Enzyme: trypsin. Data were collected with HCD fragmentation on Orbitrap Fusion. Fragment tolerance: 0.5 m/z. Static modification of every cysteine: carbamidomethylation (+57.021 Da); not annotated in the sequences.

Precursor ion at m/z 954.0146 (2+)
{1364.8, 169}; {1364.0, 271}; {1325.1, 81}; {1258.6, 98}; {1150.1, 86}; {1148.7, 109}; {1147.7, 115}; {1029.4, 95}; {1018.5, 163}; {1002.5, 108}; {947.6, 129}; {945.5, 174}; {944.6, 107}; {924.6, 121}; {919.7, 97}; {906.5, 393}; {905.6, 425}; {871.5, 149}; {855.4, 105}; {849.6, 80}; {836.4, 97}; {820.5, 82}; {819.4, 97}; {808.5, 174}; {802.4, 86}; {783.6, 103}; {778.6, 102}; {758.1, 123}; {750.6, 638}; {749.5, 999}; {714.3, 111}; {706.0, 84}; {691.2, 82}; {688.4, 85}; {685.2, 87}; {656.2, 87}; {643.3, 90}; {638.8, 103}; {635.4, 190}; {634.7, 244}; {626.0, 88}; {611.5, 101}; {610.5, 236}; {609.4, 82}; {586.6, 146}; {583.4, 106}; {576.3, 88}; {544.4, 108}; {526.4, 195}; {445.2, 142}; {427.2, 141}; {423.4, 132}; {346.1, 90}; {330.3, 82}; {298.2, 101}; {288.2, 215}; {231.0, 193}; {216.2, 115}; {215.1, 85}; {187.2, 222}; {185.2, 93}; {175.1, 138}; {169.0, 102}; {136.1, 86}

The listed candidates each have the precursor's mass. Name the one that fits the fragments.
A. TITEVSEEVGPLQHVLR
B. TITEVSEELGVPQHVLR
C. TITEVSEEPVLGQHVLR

B fits best.

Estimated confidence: almost certain, 99%
Assignments:
y(1)	175.1
a(2)	187.2
b(2)	215.1
y(2) or a(3)	288.2
b(3)-H2O	298.2
b(4)-H2O	427.2
b(4)	445.2
b(5)	544.4
y(11)++	638.8
y(6)	749.5
y(8)	905.6
b(9)	1002.5
y(9)	1018.5
y(10)	1147.7
y(11)-H2O	1258.6